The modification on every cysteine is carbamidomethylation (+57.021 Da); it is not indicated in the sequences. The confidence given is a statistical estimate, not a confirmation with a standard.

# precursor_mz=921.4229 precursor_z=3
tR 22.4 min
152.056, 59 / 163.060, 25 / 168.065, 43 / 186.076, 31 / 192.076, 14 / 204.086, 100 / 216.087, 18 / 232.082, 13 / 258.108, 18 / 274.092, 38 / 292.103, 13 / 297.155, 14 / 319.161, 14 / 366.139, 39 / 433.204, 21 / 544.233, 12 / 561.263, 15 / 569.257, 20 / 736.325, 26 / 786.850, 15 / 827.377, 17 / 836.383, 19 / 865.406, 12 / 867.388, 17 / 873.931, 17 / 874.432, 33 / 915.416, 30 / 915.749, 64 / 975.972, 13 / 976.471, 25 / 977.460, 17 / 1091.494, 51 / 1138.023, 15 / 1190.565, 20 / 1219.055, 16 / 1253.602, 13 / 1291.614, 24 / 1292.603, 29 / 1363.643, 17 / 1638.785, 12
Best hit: QEAKEPAQCTEQATVDTNSLQNGDK, highly likely, 90%
Modified residues: only the fixed ones
Monoisotopic mass: 2761.2461 Da
Precursor error: +0.3 ppm
Backbone bonds with an ion: 8 of 24
Observed mass: 2761.247 Da
Order not fixed by the main ion series: Q1-E2, A3-A13, T17-L20, G23-K25
Peak labels: 258.11 is b(2) | 297.16 is internal PAQ | 319.16 is y(3) | 433.20 is y(4) | 544.23 is y(5)-NH3 | 561.26 is y(5) | 569.26 is b(5)-NH3 | 736.33 is b(13)²⁺ | 786.85 is b(14)²⁺ | 827.38 is b(15)-H2O²⁺ | 836.38 is b(15)²⁺ | 865.41 is b(8)-NH3 | 915.42 is precursor-H2O³⁺ | 915.75 is precursor-NH3³⁺ | 976.47 is y(9) | 1091.49 is y(10) | 1190.57 is y(11) | 1291.61 is y(12)

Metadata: Proteolytic enzyme: trypsin. Acquired with HCD fragmentation.